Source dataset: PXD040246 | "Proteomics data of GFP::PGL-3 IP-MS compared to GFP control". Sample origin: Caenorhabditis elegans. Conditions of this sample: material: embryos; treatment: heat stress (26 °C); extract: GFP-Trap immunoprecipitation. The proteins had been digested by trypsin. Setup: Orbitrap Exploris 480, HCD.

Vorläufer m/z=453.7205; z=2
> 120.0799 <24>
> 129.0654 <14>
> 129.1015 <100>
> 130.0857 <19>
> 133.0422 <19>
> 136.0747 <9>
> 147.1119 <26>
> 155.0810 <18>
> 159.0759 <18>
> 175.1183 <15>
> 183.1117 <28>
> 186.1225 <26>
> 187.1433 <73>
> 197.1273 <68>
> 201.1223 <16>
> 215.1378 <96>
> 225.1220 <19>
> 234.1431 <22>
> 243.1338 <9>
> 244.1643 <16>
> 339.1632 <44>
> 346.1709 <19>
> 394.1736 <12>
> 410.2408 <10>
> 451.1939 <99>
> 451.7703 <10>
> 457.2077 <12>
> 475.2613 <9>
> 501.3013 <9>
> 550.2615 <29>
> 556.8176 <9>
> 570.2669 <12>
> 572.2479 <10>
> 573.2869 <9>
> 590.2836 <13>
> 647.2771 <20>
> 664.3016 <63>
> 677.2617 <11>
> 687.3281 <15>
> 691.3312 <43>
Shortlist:
  EINVGC(+57.02)SK, 99%
Calculated mass: 905.4277 Da; Precursor mass error: -1.3 ppm; Matched intensity: 53%; Bonds covered: 6 of 7; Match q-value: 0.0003; Source protein: DEP domain-containing protein (depd-5, A0ACB1G5X2); Protein positions: 384-391; Species: Caenorhabditis elegans; Measured neutral mass: 905.426 Da; Order not fixed by the main ion series: E1-I2
Fragment assignments: y1-H2O = 129.1015, y1-NH3 = 130.0857, imm C(cam) = 133.0422, y1 = 147.1119, a2 = 215.1378, b2-H2O = 225.1220, y2 = 234.1431, b2 = 243.1338, b3-H2O = 339.1632, y3 = 394.1736, y4 = 451.1939, y5 = 550.2615, y6-NH3 = 647.2771, y6 = 664.3016